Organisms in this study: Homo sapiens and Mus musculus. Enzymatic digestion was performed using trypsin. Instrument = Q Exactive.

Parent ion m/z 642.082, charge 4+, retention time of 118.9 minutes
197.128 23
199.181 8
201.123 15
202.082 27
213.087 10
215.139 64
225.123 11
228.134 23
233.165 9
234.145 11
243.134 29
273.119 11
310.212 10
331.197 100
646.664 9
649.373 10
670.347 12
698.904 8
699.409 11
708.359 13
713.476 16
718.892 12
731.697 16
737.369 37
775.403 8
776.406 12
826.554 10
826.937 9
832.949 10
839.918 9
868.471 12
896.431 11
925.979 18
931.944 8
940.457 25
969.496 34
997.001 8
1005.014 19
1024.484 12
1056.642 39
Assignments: 234.15 -> y(2) +SK | 331.20 -> y(3) +P | 718.89 -> y(12) 2+ | 776.41 -> y(13) 2+ +D | 832.95 -> y(14) 2+ +L | 868.47 -> y(15) 2+ +A | 925.98 -> y(16) 2+ +D | 969.50 -> y(17) 2+ +S | 646.66 -> y(17) 3+ | 1005.01 -> y(18) 2+ +A | 670.35 -> y(18) 3+ | 708.36 -> y(19) 3+ +N | 737.37 -> y(20) 3+ +S | 243.13 -> b(2) +EL | 225.12 -> b(2)-H2O | 215.14 -> a(2) | 201.12 -> int. IS | 202.08 -> int. SN | 213.09 -> int. DP | 273.12 -> int. SNA
Best hit: ELISNASDALDKIRYESLTDPSK
Probability correct: 0.99
Next best: none close
Modified residues: none; Chemical formula: C110H181N29O41; Theoretical neutral mass: 2564.2970 Da; Matched intensity: 63%; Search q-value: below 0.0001